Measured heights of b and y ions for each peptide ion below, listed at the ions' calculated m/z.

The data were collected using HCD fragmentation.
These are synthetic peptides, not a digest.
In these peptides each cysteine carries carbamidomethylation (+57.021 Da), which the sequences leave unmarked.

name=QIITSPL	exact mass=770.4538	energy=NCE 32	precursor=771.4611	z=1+
M/Z | height | Annotation
----- | ----- | -----
229.155 | 100.00 | y2
242.150 | 99.02 | b2
316.187 | 30.00 | y3
355.234 | 42.99 | b3
417.234 | 2.00 | y4
456.282 | 14.00 | b4
530.318 | 3.00 | y5
543.314 | 13.00 | b5

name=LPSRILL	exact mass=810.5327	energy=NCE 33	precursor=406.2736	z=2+
M/Z | height | Annotation
----- | ----- | -----
132.102 | 8.00 | y1
211.144 | 2.00 | b2
227.642 | 4.00 | b4(2+)
245.186 | 3.00 | y2
284.184 | 13.00 | b5(2+)
340.726 | 1.00 | b6(2+)
349.732 | 58.98 | y6(2+)
454.277 | 12.00 | b4
514.371 | 5.00 | y4
567.361 | 20.00 | b5
601.403 | 64.01 | y5
680.445 | 7.00 | b6
698.456 | 100.00 | y6

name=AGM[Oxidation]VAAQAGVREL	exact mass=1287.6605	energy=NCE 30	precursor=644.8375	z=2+
M/Z | height | Annotation
----- | ----- | -----
129.066 | 1.00 | b2
132.102 | 1.00 | y1
276.101 | 56.01 | b3
375.170 | 18.01 | b4
417.246 | 17.00 | y3
446.207 | 18.99 | b5
516.314 | 5.00 | y4
517.244 | 12.00 | b6
573.336 | 30.00 | y5
579.290 | 2.00 | b12(2+)
580.808 | 3.00 | y11(2+)
644.373 | 100.00 | y6
716.340 | 4.00 | b8
772.431 | 38.99 | y7
843.468 | 74.02 | y8
914.505 | 81.01 | y9
1013.574 | 32.01 | y10
1028.531 | 2.00 | b11

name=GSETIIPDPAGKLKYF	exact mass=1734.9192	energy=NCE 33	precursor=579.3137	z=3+
M/Z | height | Annotation
----- | ----- | -----
145.061 | 13.00 | b2
166.086 | 10.00 | y1
274.103 | 6.00 | b3
329.150 | 20.00 | y2
375.151 | 15.00 | b4
378.226 | 1.00 | y6(2+)
413.745 | 2.00 | y7(2+)
457.245 | 6.00 | y3
462.271 | 100.00 | y8(2+)
488.235 | 4.00 | b5
519.785 | 10.00 | y9(2+)
568.311 | 77.00 | y10(2+)
570.329 | 4.00 | y4
624.853 | 28.00 | y11(2+)
681.395 | 2.00 | y12(2+)
698.424 | 2.00 | y5
755.445 | 9.00 | y6
826.482 | 5.00 | y7
923.535 | 33.01 | y8
1038.562 | 5.00 | y9
1135.615 | 17.00 | y10

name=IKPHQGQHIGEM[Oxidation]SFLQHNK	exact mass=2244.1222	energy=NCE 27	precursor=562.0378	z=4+
M/Z | height | Annotation
----- | ----- | -----
147.113 | 1.70 | y1
242.186 | 8.47 | b2
261.156 | 1.70 | y2
463.751 | 1.70 | b8(2+)
603.782 | 3.39 | y10(2+)
636.304 | 6.78 | y16(3+)
639.357 | 5.08 | y5
660.324 | 5.08 | y11(2+)
668.655 | 100.00 | y17(3+)
711.353 | 3.39 | y18(3+)
728.854 | 3.39 | y12(2+)
730.359 | 3.39 | b13(2+)
803.893 | 3.39 | b14(2+)
821.394 | 1.70 | y14(2+)
885.423 | 3.39 | y15(2+)

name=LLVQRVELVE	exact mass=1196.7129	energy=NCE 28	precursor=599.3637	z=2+
M/Z | height | Annotation
----- | ----- | -----
148.060 | 62.01 | y1
227.175 | 62.99 | b2
247.129 | 62.99 | y2
326.244 | 8.00 | b3
355.240 | 1.00 | b6(2+)
360.213 | 7.00 | y3
419.761 | 48.00 | b7(2+)
454.302 | 1.00 | b4
476.303 | 58.98 | b8(2+)
486.280 | 5.00 | y8(2+)
489.255 | 2.00 | y4
525.837 | 10.00 | b9(2+)
610.404 | 7.00 | b5
709.472 | 9.00 | b6
744.425 | 7.00 | y6
838.515 | 54.98 | b7
872.484 | 24.00 | y7
951.599 | 100.00 | b8
971.552 | 56.01 | y8
1050.667 | 32.01 | b9
1084.636 | 6.00 | y9

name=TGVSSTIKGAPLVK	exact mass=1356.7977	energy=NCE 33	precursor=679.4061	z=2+
M/Z | height | Annotation
----- | ----- | -----
147.113 | 99.02 | y1
159.076 | 52.98 | b2
246.181 | 73.00 | y2
258.145 | 52.00 | b3
345.177 | 29.00 | b4
359.265 | 7.00 | y3
451.751 | 5.00 | b10(2+)
456.318 | 97.02 | y4
463.805 | 8.00 | y9(2+)
500.277 | 18.01 | b11(2+)
507.321 | 18.01 | y10(2+)
527.355 | 12.00 | y5
533.257 | 9.00 | b6
550.837 | 77.00 | y11(2+)
556.819 | 5.00 | b12(2+)
584.377 | 100.00 | y6
600.372 | 30.00 | y12(2+)
628.882 | 29.00 | y13(2+)
646.341 | 16.00 | b7
712.472 | 91.99 | y7
774.436 | 9.00 | b8
825.556 | 52.00 | y8
902.494 | 71.00 | b10
926.603 | 46.00 | y9
999.547 | 4.00 | b11
1013.635 | 49.00 | y10
1100.667 | 96.00 | y11
1112.631 | 56.01 | b12
1199.736 | 3.00 | y12
1211.699 | 24.00 | b13
1256.757 | 3.00 | y13

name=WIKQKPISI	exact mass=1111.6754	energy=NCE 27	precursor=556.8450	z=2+
M/Z | height | Annotation
----- | ----- | -----
132.102 | 7.00 | y1
219.134 | 26.00 | y2
300.171 | 25.00 | b2
407.263 | 40.99 | y7(2+)
428.266 | 3.00 | b3
429.271 | 23.00 | y4
447.782 | 16.00 | b7(2+)
463.805 | 8.00 | y8(2+)
491.298 | 11.00 | b8(2+)
556.324 | 31.01 | b4
684.419 | 9.00 | b5
685.424 | 23.00 | y6
813.519 | 100.00 | y7
894.556 | 18.99 | b7
926.603 | 14.00 | y8

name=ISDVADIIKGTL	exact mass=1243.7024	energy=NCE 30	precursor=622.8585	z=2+
M/Z | height | Annotation
----- | ----- | -----
132.102 | 11.00 | y1
201.123 | 45.00 | b2
233.150 | 3.00 | y2
290.171 | 2.00 | y3
316.150 | 100.00 | b3
415.219 | 18.99 | b4
418.266 | 68.99 | y4
486.256 | 9.00 | b5
531.350 | 40.99 | y5
557.311 | 3.00 | b11(2+)
601.283 | 21.00 | b6
644.434 | 20.00 | y6
714.367 | 14.00 | b7
759.461 | 43.99 | y7
827.451 | 4.00 | b8
830.498 | 79.00 | y8
929.567 | 18.01 | y9
1012.567 | 3.00 | b10
1044.594 | 33.01 | y10
1113.615 | 10.00 | b11
1131.626 | 40.99 | y11

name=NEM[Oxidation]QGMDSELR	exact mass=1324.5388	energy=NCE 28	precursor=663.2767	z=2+
M/Z | height | Annotation
----- | ----- | -----
175.119 | 20.00 | y1
244.093 | 27.00 | b2
288.203 | 20.00 | y2
391.128 | 25.00 | b3
417.246 | 5.00 | y3
468.216 | 2.00 | y8(2+)
504.278 | 26.00 | y4
519.187 | 6.00 | b4
541.734 | 39.99 | y9(2+)
576.208 | 4.00 | b5
606.255 | 7.00 | y10(2+)
619.305 | 37.01 | y5
750.345 | 22.00 | y6
807.367 | 100.00 | y7
935.425 | 52.98 | y8
1082.460 | 30.00 | y9